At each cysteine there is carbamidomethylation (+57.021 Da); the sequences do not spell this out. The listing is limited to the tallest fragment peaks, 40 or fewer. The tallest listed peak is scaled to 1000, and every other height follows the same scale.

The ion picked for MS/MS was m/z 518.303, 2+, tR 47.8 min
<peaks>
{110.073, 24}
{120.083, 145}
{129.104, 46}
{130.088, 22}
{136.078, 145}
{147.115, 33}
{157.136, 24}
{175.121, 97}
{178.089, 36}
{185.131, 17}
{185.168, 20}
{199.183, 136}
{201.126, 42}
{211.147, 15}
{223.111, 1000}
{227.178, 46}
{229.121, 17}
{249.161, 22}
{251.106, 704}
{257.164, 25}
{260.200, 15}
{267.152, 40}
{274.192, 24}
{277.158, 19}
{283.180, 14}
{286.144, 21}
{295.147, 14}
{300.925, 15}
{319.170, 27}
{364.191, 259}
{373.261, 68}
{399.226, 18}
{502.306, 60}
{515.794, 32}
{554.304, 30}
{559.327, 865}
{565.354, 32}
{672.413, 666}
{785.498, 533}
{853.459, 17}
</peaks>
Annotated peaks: 175.12 [y_1], 274.19 [y_2], 373.26 [y_3], 502.31 [y_4], 559.33 [y_5], 672.41 [y_6], 785.50 [y_7], 251.11 [b_2], 364.19 [b_3], 257.16 [y_2-NH3], 223.11 [a_2], 199.18 [internal LI-CO], 201.13 [internal EV-CO], 227.18 [internal LI], 229.12 [internal EV], 249.16 [internal YL-CO], 277.16 [internal YL], 286.14 [internal GEV], 399.23 [internal IGEV], 136.08 [Imm-Y]
Possible identities:
#1 SYLIGEVVR (confident)
Chemical formula: C47H78N12O14
Monoisotopic mass: 1034.5760 Da
Backbone bonds with an ion: 7 of 8
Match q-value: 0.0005
Measured neutral mass: 1034.591 Da

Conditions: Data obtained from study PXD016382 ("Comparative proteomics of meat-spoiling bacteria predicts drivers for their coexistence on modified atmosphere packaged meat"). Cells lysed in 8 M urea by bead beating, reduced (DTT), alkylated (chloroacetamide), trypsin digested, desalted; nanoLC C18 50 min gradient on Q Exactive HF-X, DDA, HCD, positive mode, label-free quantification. The sample: material: bacterial cells; medium: meat simulation medium; time: exponential growth phase. Protease for the digest: trypsin. These are HCD spectra acquired on Q Exactive HF-X.